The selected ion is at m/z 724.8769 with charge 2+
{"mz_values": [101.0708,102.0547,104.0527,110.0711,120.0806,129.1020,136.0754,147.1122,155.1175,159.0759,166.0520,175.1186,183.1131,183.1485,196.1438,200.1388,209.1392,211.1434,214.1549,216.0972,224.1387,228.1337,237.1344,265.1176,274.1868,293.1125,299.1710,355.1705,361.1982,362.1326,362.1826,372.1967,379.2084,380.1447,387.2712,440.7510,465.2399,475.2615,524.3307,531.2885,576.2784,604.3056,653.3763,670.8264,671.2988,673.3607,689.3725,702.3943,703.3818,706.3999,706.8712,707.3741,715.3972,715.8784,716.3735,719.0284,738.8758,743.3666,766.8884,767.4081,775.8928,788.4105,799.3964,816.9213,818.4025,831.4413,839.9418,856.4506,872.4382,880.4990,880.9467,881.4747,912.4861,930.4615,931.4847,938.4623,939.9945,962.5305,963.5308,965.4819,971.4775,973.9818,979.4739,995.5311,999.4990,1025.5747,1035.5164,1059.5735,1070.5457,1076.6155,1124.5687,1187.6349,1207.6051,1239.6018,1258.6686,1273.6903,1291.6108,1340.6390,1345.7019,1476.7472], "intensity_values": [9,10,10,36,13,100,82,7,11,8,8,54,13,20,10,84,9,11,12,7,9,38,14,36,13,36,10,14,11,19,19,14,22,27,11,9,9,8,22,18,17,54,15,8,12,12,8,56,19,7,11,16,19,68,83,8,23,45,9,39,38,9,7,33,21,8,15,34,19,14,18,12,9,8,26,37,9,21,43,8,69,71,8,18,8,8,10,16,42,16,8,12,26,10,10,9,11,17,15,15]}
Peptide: QIHVDLPDLNER, confident
PTMs: none
Share of listed intensity explained: 29%
Measured neutral mass: 1447.739 Da
Order not shown by the fragments: Q1-I2, P7-D8, L9-E11
Fragment matches: {"101.07": "a1", "102.05": "imm(E)", "110.07": "imm(H)", "175.12": "y1", "214.15": "a2", "224.14": "b2-H2O", "361.20": "b3-H2O", "362.18": "b3-NH3", "379.21": "b3", "531.29": "y4", "576.28": "b5-NH3", "604.31": "y10++", "715.88": "precursor-H2O++", "716.37": "precursor-H2O++ 13C", "743.37": "y6", "856.45": "y7", "971.48": "y8", "1070.55": "y9", "1207.61": "y10"}
Likely co-fragmented peptide: NLADQGVMSAQKLDEVTAQR [z=3] - b2 228.13, b3 299.17, y4 475.26, y7 818.40, y8 931.48, y9 1059.57, y10 1187.63, y11 1258.67, y12 1345.70, y13 1476.75

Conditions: Digested with trypsin. MS2 spectra: HCD, acquired on Orbitrap Exploris 480.